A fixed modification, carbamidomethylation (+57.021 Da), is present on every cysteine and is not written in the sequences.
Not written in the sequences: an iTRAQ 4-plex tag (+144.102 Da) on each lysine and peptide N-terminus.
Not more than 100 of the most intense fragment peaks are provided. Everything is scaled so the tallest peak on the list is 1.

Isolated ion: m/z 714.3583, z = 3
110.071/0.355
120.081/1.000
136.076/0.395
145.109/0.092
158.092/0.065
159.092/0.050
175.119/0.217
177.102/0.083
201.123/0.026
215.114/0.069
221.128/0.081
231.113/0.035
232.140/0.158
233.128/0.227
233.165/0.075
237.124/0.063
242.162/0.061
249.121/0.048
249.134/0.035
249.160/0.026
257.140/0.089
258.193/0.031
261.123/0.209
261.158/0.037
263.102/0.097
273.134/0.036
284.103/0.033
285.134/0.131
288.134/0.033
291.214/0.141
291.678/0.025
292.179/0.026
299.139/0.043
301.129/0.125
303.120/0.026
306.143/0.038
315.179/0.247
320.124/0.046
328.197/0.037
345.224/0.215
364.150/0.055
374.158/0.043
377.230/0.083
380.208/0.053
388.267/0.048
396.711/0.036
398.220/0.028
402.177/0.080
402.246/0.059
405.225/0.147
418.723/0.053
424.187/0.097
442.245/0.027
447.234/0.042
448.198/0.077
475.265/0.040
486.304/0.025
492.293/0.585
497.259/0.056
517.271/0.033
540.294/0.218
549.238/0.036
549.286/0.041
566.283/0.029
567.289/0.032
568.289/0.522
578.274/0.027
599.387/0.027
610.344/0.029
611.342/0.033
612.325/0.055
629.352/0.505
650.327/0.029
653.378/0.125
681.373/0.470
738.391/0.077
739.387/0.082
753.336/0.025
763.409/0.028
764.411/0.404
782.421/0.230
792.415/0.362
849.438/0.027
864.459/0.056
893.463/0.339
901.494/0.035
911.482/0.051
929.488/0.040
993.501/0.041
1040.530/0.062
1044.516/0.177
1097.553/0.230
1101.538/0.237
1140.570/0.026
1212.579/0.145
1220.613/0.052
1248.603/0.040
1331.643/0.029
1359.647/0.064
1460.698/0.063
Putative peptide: PYYLTFDGFTYHFLGR
Est. probability: 0.99
Mods: only the fixed ones
Chemical formula: C103[13C]3H141N22[15N]O25
Calculated mass: 2140.0540 Da
Error: -0.4 ppm
Measured neutral mass: 2140.053 Da
Order taken from the database: none
Marked peaks:
mz,ion
175.119,y1 +R
232.140,y2 +G
345.224,y3 +L
492.293,y4 +F
629.352,y5 +H
315.179,y5^2
792.415,y6 +Y
396.711,y6^2
893.463,y7 +T
447.234,y7^2
1040.530,y8 +F
1097.553,y9 +G
1212.579,y10 +D
1359.647,y11 +F
1460.698,y12 +T
242.162,b1 +P
405.225,b2 +Y
568.289,b3 +Y
681.373,b4 +L
782.421,b5 +T
929.488,b6 +F
1044.516,b7 +D
1101.538,b8 +G
1248.603,b9 +F
158.092,y1-NH3
215.114,y2-NH3
328.197,y3-NH3
475.265,y4-NH3
612.325,y5-NH3
764.411,b5-H2O
911.482,b6-H2O
1331.643,b10-H2O
377.230,a2
540.294,a3
653.378,a4
901.494,a6
1220.613,a9
221.128,internal TF-CO
231.113,internal TF-H2O
233.165,internal FL-CO
249.121,internal TF
257.140,internal HF-CO
261.158,internal FL
263.102,internal FD
273.134,internal YH-CO
285.134,internal HF
288.134,internal GFT-H2O
301.129,internal YH
306.143,internal GFT
320.124,internal FDG
364.150,internal TFD
398.220,internal HFL
402.177,internal TYH
448.198,internal YHF
110.071,immonium H
120.081,immonium F
136.076,immonium Y
145.109,tag ion

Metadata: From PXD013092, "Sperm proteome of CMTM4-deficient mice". Species: Mus musculus. Recorded for this sample: material: sperm; itraq mix: Cmtm4 knockout and wild type. Proteolysis: trypsin. Recorded on Q Exactive.